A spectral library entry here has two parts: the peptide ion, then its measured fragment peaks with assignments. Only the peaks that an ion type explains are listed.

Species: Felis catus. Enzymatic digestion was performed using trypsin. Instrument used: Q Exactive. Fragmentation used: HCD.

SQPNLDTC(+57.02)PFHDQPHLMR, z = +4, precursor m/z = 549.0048
110.072 57 H immonium
120.081 74 F immonium
133.043 36 C(cam) immonium
175.119 56 y1
199.072 22 b2-17
216.098 100 b2
325.186 16 internal PNL
419.243 19 y3
495.234 17 y16^4+
495.484 34 y16^4+ iso1
517.253 29 y8^2+
639.314 52 y10^2+
653.358 53 y5
719.328 20 y11^2+
769.854 23 y12^2+
781.413 23 y6
827.367 43 y13^2+
883.908 36 y14^2+
896.448 24 y7
940.934 25 y15^2+
1033.499 14 y8
How sure: 0.99